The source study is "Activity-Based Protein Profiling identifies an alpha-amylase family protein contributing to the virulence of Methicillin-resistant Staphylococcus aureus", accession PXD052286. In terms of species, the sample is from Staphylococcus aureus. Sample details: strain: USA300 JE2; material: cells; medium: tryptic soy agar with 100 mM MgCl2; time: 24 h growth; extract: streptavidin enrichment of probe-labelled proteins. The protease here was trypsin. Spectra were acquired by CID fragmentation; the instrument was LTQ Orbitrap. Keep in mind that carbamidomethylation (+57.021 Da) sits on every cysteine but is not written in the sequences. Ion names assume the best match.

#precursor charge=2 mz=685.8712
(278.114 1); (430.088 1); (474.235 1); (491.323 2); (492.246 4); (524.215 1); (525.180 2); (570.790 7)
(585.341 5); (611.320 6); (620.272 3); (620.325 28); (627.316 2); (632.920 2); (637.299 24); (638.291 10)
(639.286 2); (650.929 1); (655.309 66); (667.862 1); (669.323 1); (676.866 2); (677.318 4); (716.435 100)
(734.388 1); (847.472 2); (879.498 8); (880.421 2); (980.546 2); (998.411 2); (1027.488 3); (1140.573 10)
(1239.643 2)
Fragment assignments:
278.114: b2
474.235: b4-H2O
491.323: y4
492.246: b4
585.341: internal PQFLV
627.316: a5
637.299: b5-H2O
655.309: b5
676.866: prec-H2O(2+)
716.435: y6
879.498: y7
880.421: b7
980.546: y8
1027.488: b8
1140.573: b9
1239.643: b10
Candidate: YNLTYPQFLVL
Posterior probability: 0.99
PTMs: none
Chemical formula: C68H99N13O17
Monoisotopic mass: 1369.7282 Da
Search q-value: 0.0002
Protein match: HTH-type transcriptional regulator MgrA (mgrA, P0C1S0)
Precursor neutral mass: 1369.728 Da
Specificity: one end was not made by the enzyme